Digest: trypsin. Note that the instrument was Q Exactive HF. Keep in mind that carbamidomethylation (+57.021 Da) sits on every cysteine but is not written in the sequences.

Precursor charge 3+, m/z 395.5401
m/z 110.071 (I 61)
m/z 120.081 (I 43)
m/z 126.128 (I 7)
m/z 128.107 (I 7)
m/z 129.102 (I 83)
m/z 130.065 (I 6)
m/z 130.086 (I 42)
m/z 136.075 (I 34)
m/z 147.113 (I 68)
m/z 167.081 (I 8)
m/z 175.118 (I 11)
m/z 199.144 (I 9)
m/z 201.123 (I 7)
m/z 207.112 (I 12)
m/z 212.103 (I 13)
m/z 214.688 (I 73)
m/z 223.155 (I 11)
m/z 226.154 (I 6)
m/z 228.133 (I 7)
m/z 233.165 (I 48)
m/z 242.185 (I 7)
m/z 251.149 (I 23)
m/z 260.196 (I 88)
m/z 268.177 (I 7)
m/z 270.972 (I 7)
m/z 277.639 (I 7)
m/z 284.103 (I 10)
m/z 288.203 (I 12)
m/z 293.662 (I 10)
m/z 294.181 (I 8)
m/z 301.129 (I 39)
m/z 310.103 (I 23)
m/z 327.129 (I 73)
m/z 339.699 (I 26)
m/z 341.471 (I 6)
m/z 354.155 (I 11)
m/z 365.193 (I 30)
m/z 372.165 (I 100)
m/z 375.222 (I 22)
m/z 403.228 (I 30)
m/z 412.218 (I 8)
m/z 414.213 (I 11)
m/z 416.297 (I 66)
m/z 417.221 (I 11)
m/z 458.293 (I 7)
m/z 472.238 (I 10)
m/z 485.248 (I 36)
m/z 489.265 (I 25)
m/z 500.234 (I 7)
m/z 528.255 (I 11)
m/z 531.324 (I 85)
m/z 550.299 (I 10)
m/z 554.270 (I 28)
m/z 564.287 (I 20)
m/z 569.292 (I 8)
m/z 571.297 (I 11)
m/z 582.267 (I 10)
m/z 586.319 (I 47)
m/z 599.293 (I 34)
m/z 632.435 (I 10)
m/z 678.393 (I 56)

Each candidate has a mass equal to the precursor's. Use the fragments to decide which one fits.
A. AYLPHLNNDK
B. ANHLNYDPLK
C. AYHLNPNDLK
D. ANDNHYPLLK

Select C (AYHLNPNDLK).

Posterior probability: 99%
Marked peaks: imm. H = 110.071; y1-H2O = 129.102; y1-NH3 = 130.086; imm. Y = 136.075; y1 = 147.113; a2 = 207.112; y2-H2O = 242.185; y2 = 260.196; y5²⁺ = 293.662; internal PND = 327.129; b3-H2O = 354.155; internal HLN = 365.193; b3 = 372.165; y3 = 375.222; internal YHL = 414.213; y4-NH3 = 472.238; b4 = 485.248; y4 = 489.265; internal YHLN = 528.255; y5-NH3 = 569.292; a5 = 571.297; b5-NH3 = 582.267; y5 = 586.319; b5 = 599.293